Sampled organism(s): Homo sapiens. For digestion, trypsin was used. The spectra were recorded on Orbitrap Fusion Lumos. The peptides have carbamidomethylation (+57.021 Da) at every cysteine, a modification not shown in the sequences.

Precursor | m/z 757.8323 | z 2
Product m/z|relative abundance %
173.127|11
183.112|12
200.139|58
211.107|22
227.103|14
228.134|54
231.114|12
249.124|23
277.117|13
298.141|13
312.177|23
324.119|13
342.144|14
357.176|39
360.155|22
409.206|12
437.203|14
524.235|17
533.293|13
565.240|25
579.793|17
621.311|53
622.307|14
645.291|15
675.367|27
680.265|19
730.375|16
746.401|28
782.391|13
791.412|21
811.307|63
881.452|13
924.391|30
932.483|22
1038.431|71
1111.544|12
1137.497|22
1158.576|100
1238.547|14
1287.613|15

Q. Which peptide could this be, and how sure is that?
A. EFTVNIMDTCER 99%

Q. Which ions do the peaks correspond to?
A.
| m/z | ion |
|---|---|
| 249.124 | a2 |
| 277.117 | b2 |
| 360.155 | b3-H2O |
| 565.240 | y4 |
| 680.265 | y5 |
| 811.307 | y6 |
| 924.391 | y7 |
| 1038.431 | y8 |
| 1137.497 | y9 |
| 1238.547 | y10 |

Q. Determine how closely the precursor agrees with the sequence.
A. The computed m/z is 757.8343; the error is therefore -2.7 ppm.

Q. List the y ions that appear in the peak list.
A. y4, y5, y6, y7, y8, y9 and y10.

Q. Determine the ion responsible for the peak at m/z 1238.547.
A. The ion observed at m/z 1238.547 is y10. It represents the last 10 residues (TVNIMDTCER), charge 1+.

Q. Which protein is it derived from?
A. DnaJ homolog subfamily A member 3, mitochondrial (DNAJA3, Q96EY1), residues 227 to 238.